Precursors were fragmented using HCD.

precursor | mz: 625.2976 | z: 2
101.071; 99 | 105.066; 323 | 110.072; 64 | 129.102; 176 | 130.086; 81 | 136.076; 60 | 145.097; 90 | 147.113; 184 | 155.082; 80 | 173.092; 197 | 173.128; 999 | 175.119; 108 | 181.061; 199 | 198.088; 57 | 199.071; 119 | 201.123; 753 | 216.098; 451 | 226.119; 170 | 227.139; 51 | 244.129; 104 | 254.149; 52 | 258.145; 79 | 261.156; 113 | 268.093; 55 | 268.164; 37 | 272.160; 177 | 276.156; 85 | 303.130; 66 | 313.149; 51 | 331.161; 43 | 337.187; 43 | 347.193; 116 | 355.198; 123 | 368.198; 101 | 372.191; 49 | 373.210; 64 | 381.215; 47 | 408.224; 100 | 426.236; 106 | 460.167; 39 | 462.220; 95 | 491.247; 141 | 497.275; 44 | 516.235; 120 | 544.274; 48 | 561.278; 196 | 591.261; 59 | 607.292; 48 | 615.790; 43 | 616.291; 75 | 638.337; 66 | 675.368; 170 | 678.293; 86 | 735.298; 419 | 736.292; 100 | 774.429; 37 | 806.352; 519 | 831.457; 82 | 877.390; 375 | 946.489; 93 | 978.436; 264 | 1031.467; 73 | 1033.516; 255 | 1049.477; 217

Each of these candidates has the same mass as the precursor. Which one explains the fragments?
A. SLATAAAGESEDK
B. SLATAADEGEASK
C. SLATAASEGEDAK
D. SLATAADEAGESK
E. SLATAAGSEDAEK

Select E (SLATAAGSEDAEK).

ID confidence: high, 99%
Annotation: y1+ = 147.11, y2+ = 276.16, y3+ = 347.19, y4+ = 462.22, y5+ = 591.26, y6+ = 678.29, y8+ = 806.35, y9+ = 877.39, y10+ = 978.44, y11+ = 1049.48, b2+ = 201.12, b3+ = 272.16, b4+ = 373.21, y1-H2O+ = 129.10, y1-NH3+ = 130.09, y2-H2O+ = 258.15, y11-H2O+ = 1031.47, y11-H2O++ = 516.24, b3-H2O+ = 254.15, b4-H2O+ = 355.20, b5-H2O+ = 426.24, b6-H2O+ = 497.28, a2+ = 173.13, precursor-H2O++ = 616.29, int AT-CO = 145.10, int AT-H2O = 155.08, int AT = 173.09, int AGS-H2O = 198.09, int AGS = 216.10, int ATA-H2O = 226.12, int ATA = 244.13